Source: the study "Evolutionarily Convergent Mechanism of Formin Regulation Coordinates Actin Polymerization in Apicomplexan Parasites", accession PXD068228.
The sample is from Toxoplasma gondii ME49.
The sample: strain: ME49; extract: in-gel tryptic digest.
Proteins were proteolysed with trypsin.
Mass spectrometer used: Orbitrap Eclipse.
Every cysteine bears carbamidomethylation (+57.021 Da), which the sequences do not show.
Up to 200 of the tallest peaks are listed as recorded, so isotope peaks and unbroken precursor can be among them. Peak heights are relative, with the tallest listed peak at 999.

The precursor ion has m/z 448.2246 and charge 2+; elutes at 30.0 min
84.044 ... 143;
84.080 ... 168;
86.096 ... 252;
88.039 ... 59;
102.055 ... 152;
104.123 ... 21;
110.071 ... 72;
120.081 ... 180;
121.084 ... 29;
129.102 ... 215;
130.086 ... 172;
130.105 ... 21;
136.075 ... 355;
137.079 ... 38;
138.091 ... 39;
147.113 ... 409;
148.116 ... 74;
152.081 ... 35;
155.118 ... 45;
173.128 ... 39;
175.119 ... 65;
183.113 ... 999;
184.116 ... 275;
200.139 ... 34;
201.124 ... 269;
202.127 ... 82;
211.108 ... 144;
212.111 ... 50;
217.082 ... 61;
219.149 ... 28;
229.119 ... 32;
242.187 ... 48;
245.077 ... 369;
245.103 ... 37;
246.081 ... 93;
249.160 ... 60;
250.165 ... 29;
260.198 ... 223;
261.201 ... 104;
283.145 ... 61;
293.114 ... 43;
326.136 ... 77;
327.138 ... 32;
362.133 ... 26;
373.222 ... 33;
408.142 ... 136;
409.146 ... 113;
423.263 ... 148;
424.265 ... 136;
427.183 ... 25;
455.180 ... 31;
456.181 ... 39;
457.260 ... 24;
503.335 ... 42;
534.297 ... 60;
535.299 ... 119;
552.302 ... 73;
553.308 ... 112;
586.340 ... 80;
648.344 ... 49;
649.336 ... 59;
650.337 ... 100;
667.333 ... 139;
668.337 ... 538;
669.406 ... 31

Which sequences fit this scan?
EVDEYLK (99%)

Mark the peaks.
147.113 = y1, 260.198 = y2, 423.263 = y3, 552.302 = y4, 667.333 = y5, 229.119 = b2, 129.102 = y1-H2O, 130.086 = y1-NH3, 242.187 = y2-H2O, 534.297 = y4-H2O, 211.108 = b2-H2O, 326.136 = b3-H2O, 455.180 = b4-H2O, 102.055 = a1, 201.124 = a2, 408.142 = internal-DEY, 84.044 = immonium E-H2O, 84.080 = immonium K-NH3, 86.096 = immonium L/I, 88.039 = immonium D, 136.075 = immonium Y, 130.105 = y1-H2O isotope, 137.079 = immonium Y isotope, 148.116 = y1 isotope, 202.127 = a2 isotope, 212.111 = b2-H2O isotope, 327.138 = b3-H2O isotope

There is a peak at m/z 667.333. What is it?
m/z 667.333 is y5: the last 5 residues (DEYLK), charge 1+.

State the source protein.
WW domain protein (TGME49_306220, A0A125YQ80), residues 161 to 167.

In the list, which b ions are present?
b2.

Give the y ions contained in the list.
y1, y2, y3, y4 and y5.